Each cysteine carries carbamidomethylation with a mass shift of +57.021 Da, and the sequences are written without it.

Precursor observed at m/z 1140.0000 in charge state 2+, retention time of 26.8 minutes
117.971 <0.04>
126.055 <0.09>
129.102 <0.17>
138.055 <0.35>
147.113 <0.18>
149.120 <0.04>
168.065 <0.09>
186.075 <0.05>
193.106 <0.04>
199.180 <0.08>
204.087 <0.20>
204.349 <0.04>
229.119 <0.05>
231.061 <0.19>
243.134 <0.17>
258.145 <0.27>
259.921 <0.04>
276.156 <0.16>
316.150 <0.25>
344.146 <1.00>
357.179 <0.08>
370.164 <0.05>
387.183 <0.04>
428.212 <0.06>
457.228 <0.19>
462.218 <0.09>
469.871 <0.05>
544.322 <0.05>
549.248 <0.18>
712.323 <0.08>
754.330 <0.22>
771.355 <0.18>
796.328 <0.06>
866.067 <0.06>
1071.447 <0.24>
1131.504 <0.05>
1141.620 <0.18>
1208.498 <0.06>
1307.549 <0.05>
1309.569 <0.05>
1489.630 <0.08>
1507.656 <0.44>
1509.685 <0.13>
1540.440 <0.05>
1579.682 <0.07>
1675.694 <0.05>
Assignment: DDIIENAPTTHTEEYSGEEK isolated at M+1 (90%)
Mods: none
Calculated mass: 2276.9921 Da
Bonds covered: 12 of 19
Protein: Protein arginine N-methyltransferase 5 (PRMT5, O14744)
Location: 165-184
Organism: Homo sapiens
Neutral mass: 2277.985 Da (M+1 peak)
Peaks accounted for:
129.10: y1-H2O
147.11: y1
229.12: int. DI
231.06: b2
243.13: int. IE
258.15: y2-H2O
276.16: y2
316.15: a3
344.15: b3
357.18: int. IEN
387.18: y3-H2O
428.21: int. IENA
457.23: b4
462.22: y4
549.25: y5
712.32: y6
754.33: y13 2+
771.36: b7
1071.45: y9
1208.50: y10
1309.57: y11
1489.63: y13-H2O
1507.66: y13
1675.69: y15-NH3

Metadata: Material from Homo sapiens was analysed. Experimental condition: material: ejaculated spermatozoa. Digestion of the proteins employed trypsin. Fragmentation technique: HCD.